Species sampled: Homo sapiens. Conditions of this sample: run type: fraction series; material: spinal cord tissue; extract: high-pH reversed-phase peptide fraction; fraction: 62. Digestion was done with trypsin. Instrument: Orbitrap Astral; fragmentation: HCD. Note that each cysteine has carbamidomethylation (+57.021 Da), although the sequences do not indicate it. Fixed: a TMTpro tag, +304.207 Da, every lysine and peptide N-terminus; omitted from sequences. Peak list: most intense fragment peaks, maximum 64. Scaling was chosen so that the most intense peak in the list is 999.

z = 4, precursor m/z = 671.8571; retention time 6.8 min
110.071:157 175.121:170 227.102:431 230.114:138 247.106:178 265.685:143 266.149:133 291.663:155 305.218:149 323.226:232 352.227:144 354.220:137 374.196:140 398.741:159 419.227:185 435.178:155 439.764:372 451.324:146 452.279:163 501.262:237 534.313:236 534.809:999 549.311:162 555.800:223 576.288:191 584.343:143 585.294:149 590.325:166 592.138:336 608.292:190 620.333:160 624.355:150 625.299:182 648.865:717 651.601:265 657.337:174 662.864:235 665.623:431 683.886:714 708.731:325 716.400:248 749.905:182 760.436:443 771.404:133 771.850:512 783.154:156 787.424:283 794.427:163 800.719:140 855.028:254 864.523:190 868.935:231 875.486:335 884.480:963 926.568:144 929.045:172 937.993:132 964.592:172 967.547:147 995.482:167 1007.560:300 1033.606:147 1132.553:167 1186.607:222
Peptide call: KTDDVEAMSSQPALALDER
Certainty: fairly high
Modified residues: only the fixed ones | Elemental formula: C101[13C]14H192N26[15N]4O40S | Calculated mass: 2683.3984 Da | Precursor mass error: +0.3 ppm | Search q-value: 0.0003 | Protein match: Microtubule-associated protein 1B (MAP1B, P46821) | Location: 1477-1495 | Neutral mass: 2683.399 Da | Order not fixed by the main ion series: K1-D4, A7-M8, S9-Q11, L14-E18
Fragment matches: y1 175.121, b4^2 534.809, b5^2 584.343, y5-H2O 585.294, b6^2 648.865, y6 716.400, b8^2 749.905, y7 787.424, y8 884.480, y11 1186.607